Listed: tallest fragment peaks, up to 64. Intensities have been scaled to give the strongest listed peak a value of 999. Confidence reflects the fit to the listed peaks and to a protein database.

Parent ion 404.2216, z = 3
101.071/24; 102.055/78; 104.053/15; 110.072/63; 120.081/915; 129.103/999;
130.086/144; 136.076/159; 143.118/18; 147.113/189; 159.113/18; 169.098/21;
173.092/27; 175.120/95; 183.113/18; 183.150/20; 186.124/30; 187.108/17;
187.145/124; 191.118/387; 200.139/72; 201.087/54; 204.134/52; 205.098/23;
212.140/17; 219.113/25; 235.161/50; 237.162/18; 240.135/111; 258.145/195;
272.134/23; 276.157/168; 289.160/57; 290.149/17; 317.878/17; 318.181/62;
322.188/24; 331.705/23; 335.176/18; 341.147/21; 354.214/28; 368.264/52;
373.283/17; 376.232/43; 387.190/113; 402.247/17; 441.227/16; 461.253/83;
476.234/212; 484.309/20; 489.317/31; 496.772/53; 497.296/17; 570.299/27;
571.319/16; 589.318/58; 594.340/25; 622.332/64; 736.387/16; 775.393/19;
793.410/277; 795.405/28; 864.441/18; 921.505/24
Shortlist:
1) AFAKGFLAEEK - very strong
Calculated mass: 1209.6394 Da; Precursor mass error: +3.0 ppm; Intensity explained: 77%; Protein match: Retinol dehydrogenase 11 (RDH11, Q8TC12); Organism: Homo sapiens; Measured neutral mass: 1209.643 Da; Order not shown by the fragments: A8-E9
Peak labels: 102.06 is immonium E; 120.08 is immonium F; 129.10 is y1-H2O; 130.09 is y1-NH3; 147.11 is y1; 173.09 is AE-CO internal; 186.12 is KG internal; 191.12 is a2; 200.14 is AK internal; 201.09 is AE internal; 205.10 is GF internal; 219.11 is b2; 258.15 is y2-H2O; 272.13 is b3-H2O; 276.16 is y2; 290.15 is b3; 318.18 is GFL internal; 387.19 is y3-H2O; 461.25 is y8++; 476.23 is y4; 496.77 is y9++; 570.30 is y10++; 589.32 is y5; 594.34 is a6; 622.33 is b6; 736.39 is y6; 775.39 is y7-H2O; 793.41 is y7; 921.51 is y8

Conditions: The sample is from Homo sapiens. Sample details: method: Q Exactive, LC-MS/MS. Enzyme: trypsin. The experiment used HCD for fragmentation.